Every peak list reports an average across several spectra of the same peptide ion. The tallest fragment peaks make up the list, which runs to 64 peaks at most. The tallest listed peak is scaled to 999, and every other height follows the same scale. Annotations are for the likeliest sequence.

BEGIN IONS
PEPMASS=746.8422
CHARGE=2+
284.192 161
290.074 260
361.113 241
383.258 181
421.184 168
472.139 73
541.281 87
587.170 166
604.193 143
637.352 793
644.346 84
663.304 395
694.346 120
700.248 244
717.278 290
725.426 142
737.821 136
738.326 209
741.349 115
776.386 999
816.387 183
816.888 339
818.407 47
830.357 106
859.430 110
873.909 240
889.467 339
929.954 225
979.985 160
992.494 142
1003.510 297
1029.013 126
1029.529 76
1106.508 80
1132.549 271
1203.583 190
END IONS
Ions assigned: 421.184 [y3], 663.304 [y5], 776.386 [y6], 889.467 [y7], 1003.510 [y8], 1132.549 [y9], 1203.583 [y10], 290.074 [b2], 361.113 [b3], 604.193 [b5], 717.278 [b6], 830.357 [b7], 472.139 [b4-18], 587.170 [b5-17], 700.248 [b6-17], 737.821 [precursor-18^2], 738.326 [precursor-18^2+i]
Candidate peptides: {"C(cam)EAENILLEMDR": "confident"}
Chemical formula: C60H101N17O23S2
Monoisotopic mass: 1491.6698 Da
Share of listed intensity explained: 57%

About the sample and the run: Taxon: Zea mays. Acquired with CID fragmentation.